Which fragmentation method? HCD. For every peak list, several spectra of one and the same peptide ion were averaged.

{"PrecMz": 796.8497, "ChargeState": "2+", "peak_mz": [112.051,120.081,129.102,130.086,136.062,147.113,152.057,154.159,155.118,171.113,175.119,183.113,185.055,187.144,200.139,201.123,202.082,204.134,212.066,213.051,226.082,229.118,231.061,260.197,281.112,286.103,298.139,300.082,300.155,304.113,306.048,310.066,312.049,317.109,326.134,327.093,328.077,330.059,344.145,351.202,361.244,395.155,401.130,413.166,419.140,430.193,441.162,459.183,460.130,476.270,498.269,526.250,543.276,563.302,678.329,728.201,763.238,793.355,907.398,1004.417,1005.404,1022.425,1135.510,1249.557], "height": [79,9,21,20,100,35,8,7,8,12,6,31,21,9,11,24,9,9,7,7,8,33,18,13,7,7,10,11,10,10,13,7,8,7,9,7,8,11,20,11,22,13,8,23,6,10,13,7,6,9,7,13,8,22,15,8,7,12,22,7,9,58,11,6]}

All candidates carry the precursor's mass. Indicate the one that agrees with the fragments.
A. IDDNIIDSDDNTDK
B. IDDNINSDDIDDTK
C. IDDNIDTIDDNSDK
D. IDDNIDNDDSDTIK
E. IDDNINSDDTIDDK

Candidate D. For the b and y ions, the match counts are 6 for A, 6 for B, 7 for C, 13 for D and 6 for E.

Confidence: 99%
Marked peaks: {"y1-H2O": 129.102, "y1-NH3": 130.086, "y1": 147.113, "a2": 201.123, "b2": 229.118, "y2": 260.197, "int. SDT-H2O": 286.103, "int. SDT": 304.113, "b3-H2O": 326.134, "b3": 344.145, "y3": 361.244, "int. DSDT": 419.140, "b4-NH3": 441.162, "int. DNDD": 460.130, "y4": 476.270, "y5": 563.302, "y6": 678.329, "y7": 793.355, "y8": 907.398, "y9-H2O": 1004.417, "y9-NH3": 1005.404, "y9": 1022.425, "y10": 1135.510, "y11": 1249.557}